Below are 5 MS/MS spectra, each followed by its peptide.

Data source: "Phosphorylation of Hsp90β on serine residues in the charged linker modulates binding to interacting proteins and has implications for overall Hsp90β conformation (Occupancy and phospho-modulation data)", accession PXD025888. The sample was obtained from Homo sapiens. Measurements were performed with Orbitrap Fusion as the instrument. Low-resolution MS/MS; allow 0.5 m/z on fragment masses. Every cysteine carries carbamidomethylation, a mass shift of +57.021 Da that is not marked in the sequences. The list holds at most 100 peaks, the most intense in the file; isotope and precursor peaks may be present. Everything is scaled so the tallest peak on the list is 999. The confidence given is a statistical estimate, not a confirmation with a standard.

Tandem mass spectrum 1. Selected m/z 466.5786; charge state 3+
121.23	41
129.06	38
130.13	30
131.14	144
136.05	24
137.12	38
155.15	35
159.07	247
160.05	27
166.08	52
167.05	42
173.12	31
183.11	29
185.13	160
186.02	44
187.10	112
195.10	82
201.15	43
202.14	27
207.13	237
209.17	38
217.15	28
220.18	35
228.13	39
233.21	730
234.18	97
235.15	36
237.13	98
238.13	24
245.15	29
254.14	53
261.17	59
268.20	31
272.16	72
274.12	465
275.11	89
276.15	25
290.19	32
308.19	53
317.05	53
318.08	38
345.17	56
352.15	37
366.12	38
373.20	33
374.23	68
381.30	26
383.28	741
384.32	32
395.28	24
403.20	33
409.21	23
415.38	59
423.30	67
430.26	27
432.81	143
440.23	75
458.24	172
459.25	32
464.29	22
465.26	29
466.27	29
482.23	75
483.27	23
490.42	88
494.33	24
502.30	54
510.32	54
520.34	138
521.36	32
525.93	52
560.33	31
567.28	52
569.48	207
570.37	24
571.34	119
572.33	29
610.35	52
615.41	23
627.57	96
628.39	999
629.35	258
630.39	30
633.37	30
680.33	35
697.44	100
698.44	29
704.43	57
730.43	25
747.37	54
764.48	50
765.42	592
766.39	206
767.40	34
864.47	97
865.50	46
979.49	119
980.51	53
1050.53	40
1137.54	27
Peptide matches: {"FISADVHGIWSR[Label:13C(6)15N(4)]": "99%"}
Modifications: a heavy SILAC label on R12; Backbone bonds with an ion: 10 of 11; Taxon: Homo sapiens; Precursor neutral mass: 1396.714 Da; Stretches of unproven order: F1-I2
Labelled peaks:
185.13,y1
272.16,y2
458.24,y3
571.34,y4
628.39,y5
765.42,y6
383.28,y6 2+
864.47,y7
432.81,y7 2+
979.49,y8
490.42,y8 2+
1050.53,y9
1137.54,y10
569.48,y10 2+
261.17,b2
131.14,b2 2+
633.37,b6
254.14,y2-H2O
440.23,y3-H2O
610.35,y5-H2O
233.21,a2
159.07,imm. W
459.25,y3 13C
572.33,y4 13C
629.35,y5 13C
766.39,y6 13C
865.50,y7 13C
980.51,y8 13C

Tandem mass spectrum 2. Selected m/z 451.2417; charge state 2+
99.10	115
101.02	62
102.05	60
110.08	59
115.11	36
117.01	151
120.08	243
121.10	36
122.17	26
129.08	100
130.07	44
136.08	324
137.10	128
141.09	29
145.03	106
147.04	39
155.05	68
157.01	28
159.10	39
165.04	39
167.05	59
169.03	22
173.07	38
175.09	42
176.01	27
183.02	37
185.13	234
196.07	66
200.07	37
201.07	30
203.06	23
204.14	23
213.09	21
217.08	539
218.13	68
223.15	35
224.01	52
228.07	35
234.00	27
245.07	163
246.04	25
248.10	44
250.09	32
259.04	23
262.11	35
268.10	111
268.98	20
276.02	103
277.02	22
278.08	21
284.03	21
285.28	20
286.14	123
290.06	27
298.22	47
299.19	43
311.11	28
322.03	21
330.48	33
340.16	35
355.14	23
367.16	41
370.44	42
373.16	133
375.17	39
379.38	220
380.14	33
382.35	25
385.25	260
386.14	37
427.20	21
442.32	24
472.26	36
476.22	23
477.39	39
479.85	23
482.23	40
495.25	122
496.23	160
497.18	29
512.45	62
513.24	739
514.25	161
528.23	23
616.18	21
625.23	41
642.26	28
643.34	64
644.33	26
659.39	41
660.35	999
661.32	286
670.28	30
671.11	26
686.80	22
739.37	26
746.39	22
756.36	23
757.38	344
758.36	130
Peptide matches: {"GSPFQVTR[Label:13C(6)15N(4)]": "99%"}
Modifications: a heavy SILAC label on R8; Backbone bonds with an ion: 6 of 7; Taxon: Homo sapiens; Precursor neutral mass: 900.469 Da; Stretches of unproven order: G1-S2
Labelled peaks:
185.13,y1
286.14,y2
385.25,y3
513.24,y4
660.35,y5
757.38,y6
379.38,y6 2+
145.03,b2
167.05,y1-H2O
268.10,y2-H2O
367.16,y3-H2O
495.25,y4-H2O
496.23,y4-NH3
643.34,y5-NH3
739.37,y6-H2O
117.01,a2
120.08,imm. F
386.14,y3 13C
497.18,y4-NH3 13C
514.25,y4 13C
644.33,y5-NH3 13C
661.32,y5 13C
758.36,y6 13C

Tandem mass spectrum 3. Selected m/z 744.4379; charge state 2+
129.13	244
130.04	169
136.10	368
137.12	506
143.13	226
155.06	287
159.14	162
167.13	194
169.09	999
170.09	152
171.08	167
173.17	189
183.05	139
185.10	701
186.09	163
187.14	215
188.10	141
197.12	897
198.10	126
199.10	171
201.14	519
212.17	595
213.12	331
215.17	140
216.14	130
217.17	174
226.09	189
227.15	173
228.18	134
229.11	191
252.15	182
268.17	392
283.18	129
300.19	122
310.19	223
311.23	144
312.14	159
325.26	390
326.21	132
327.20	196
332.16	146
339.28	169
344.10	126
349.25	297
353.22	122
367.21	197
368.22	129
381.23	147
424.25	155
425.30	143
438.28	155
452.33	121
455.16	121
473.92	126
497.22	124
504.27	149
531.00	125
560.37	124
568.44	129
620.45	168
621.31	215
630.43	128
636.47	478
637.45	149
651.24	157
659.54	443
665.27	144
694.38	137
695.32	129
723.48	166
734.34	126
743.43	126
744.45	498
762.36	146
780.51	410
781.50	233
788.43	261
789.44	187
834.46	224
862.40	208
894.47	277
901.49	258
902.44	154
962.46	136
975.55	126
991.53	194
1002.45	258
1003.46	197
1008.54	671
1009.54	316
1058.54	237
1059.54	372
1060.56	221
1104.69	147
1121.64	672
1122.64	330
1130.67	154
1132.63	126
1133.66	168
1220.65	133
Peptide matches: {"VAPVINNGSPTILGK[Label:13C(6)15N(2)]": "99%"}
Modifications: a heavy SILAC label on K15; Backbone bonds with an ion: 12 of 14; Taxon: Homo sapiens; Precursor neutral mass: 1486.861 Da; Stretches of unproven order: V1-A2, P10-T11
Labelled peaks:
155.06,y1
212.17,y2
325.26,y3
438.28,y4
636.47,y6
723.48,y7
780.51,y8
894.47,y9
1008.54,y10
1121.64,y11
1220.65,y12
659.54,y13 2+
171.08,b2
268.17,b3
367.21,b4
137.12,y1-H2O
991.53,y10-NH3
349.25,b4-H2O
834.46,b9-H2O
143.13,a2
339.28,a4
452.33,a5
637.45,y6 13C
781.50,y8 13C
1009.54,y10 13C
1122.64,y11 13C

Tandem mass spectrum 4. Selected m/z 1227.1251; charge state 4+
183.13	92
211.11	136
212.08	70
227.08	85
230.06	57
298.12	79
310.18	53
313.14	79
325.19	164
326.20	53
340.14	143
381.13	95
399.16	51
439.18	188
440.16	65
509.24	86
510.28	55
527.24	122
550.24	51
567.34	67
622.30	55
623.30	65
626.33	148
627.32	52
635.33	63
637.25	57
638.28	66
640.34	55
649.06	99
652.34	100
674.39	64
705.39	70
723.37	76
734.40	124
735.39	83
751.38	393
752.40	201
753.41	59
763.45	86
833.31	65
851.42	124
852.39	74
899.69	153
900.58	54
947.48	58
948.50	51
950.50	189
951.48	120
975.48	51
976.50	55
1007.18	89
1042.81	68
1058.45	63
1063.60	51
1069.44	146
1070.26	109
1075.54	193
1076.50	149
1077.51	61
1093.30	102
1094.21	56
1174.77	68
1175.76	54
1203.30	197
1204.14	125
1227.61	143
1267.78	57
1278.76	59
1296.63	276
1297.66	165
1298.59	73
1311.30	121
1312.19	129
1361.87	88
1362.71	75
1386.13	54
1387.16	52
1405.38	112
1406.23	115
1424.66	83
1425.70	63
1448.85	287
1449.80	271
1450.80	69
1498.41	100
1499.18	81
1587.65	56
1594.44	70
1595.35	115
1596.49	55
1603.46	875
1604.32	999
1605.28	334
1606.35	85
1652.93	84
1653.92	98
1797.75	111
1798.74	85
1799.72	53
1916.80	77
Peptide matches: {"LAQPNQVPVQPEATQVPLVSSTSEGYTASQPLYQPSHATEQR[Label:13C(6)15N(4)]PQK[Label:13C(6)15N(2)]": "99%"}
Modifications: a heavy SILAC label on R42 and a heavy SILAC label on K45; Backbone bonds with an ion: 22 of 44; Taxon: Homo sapiens; Precursor neutral mass: 4904.471 Da; Stretches of unproven order: L1-Q3, P4-Q6, P8-V9, P11-Q15, P17-L18, T27-A28, S29-L32, P35-H37, A38-E40, Q41-K45
Labelled peaks:
674.39,y5
975.48,y8
1296.63,y11
649.06,y11 2+
1424.66,y12
1587.65,y13
1007.18,y17 2+
1093.30,y19 2+
1174.77,y20 2+
1203.30,y21 2+
1267.78,y22 2+
1311.30,y23 2+
1361.87,y24 2+
1405.38,y25 2+
1448.85,y26 2+
1498.41,y27 2+
1069.44,y29 3+
1652.93,y30 2+
313.14,b3
652.34,b6
751.38,b7
947.48,b9
1075.54,b10
1278.76,y11-H2O
635.33,b6-NH3
734.40,b7-NH3
1058.45,b10-NH3
723.37,a7
899.69,y15 2+ or b17 2+
1603.46,y29 2+ or b31 2+
1797.75,y15 or b17
752.40,b7 13C
1076.50,b10 13C
1297.66,y11 13C
1425.70,y12 13C

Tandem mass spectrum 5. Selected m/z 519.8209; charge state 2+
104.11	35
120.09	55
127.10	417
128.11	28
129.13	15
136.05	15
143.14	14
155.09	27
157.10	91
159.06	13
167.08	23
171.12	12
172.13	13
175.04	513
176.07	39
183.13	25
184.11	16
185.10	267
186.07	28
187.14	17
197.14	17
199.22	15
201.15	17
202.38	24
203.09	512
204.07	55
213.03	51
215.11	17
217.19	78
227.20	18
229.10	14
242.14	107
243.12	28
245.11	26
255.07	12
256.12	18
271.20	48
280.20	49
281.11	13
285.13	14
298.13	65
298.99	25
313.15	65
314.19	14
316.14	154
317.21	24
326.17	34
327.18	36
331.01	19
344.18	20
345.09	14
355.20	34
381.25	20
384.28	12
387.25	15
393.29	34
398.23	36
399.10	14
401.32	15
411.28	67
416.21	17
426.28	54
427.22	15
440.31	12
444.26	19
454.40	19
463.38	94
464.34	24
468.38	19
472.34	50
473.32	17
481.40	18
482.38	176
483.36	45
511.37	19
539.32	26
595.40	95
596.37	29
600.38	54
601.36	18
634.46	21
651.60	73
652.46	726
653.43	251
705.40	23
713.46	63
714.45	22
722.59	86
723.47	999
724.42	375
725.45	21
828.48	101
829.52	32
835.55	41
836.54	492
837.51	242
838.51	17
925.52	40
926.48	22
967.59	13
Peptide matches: {"AMIAGLALLR[Label:13C(6)15N(4)]": "99%"}
Modifications: a heavy SILAC label on R10; Backbone bonds with an ion: 6 of 9; Taxon: Homo sapiens; Precursor neutral mass: 1037.627 Da; Stretches of unproven order: A1-M2, L8-R10
Labelled peaks:
411.28,y3
482.38,y4
595.40,y5
652.46,y6
723.47,y7
836.54,y8
203.09,b2
316.14,b3
167.08,y1-H2O
280.20,y2-H2O
393.29,y3-H2O
634.46,y6-H2O
705.40,y7-H2O
426.28,b5-H2O
539.32,b6-H2O
175.04,a2
600.38,a7
713.46,a8
185.10,y1 or b2-H2O
104.11,imm. M
427.22,b5-H2O 13C
483.36,y4 13C
596.37,y5 13C
653.43,y6 13C
724.42,y7 13C
837.51,y8 13C